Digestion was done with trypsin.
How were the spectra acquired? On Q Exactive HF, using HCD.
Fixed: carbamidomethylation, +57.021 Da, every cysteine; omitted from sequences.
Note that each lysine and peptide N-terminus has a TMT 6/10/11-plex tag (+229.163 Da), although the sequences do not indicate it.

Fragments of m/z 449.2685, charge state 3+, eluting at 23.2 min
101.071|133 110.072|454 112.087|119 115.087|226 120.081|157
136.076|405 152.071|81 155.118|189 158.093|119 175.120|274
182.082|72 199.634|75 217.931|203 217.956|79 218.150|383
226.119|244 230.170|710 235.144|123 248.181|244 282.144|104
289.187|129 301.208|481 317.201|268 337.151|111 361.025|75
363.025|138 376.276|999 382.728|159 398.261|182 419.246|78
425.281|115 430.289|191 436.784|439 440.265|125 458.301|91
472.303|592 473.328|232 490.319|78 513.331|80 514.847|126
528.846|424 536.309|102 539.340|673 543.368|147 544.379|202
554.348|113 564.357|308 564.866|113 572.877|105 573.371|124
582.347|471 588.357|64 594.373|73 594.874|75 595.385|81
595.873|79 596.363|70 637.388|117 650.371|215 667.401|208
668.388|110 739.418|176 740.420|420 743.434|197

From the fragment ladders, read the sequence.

The neutral mass calculated from the precursor m/z 449.2685 and charge 3+ is 1344.784 Da.

y series read C-terminus first; origin at water plus a proton (19.018):
y1 376.276: +357.258 = K(+229.16)
y2 539.340: +163.064 = Y
y3 667.401: +128.061 = Q
Going from the last y ion to the whole peptide (MH+): 678.39 = a gap, left open

b ions in order from the N-terminus, measured from a proton (1.007):
b1 301.208: +300.201 = A with the terminal +229.16
b2 398.261: +97.053 = P
b4 582.347: +184.086 = a gap that may be P + S (this step gives no order)

b 582.347 plus y 667.401 differs from the neutral mass plus two protons by 97.05 = P

Sequence with mass gaps: AP(184.086 Da)PQYK.

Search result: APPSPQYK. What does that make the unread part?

Gap 184.086 -> PS (184.085)
The whole peptide comes to 1344.781 Da, against 1344.784 measured.

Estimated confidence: almost certain
Interpreted peaks: {"y1 +K": 376.276, "y2 +Y": 539.340, "y3 +Q": 667.401, "y4 2+ +P": 382.728, "b1 +A": 301.208, "b2 +P": 398.261, "b4 +PS": 582.347, "y3-NH3": 650.371, "a4": 554.348, "internal PPS": 282.144, "immonium Q": 101.071, "immonium Y": 136.076, "whole tag": 230.170}